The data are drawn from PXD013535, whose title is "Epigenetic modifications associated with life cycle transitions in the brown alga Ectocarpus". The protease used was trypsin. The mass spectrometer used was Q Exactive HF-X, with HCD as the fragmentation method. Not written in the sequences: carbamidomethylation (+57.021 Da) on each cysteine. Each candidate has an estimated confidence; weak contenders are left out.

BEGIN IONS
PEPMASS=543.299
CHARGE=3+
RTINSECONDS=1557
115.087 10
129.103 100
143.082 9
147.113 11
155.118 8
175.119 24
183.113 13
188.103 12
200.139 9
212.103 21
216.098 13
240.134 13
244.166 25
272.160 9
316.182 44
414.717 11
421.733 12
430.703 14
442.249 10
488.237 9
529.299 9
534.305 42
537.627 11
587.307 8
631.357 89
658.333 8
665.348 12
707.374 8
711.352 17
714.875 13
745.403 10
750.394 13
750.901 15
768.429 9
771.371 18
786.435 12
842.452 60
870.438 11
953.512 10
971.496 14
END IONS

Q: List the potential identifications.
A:
1. KAVTEKEPNPPVYR - secure

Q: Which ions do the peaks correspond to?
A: y1+ (175.119), b2-NH3+ (183.113), b2+ (200.139), int PN (212.103), int AVT (272.160), y5++ (316.182), y7++ (421.733), b8++ (442.249), int TEKE (488.237), b5+ (529.299), y4+ (534.305), prec-NH3+++ (537.627), y5+ (631.357), y11++ (665.348), y12++ (714.875), y6+ (745.403), y13++ (750.394), y13++ isotope (750.901), b7-H2O+ (768.429), b7+ (786.435), y7+ (842.452), y8+ (971.496)

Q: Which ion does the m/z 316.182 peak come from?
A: mz=316.182; ion=y5++; description=the last 5 residues (PPVYR), charge 2+

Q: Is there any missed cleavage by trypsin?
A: Cleavage was missed after K1 and K6, for a total of 2.

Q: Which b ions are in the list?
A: b2, b5, b7 and b8.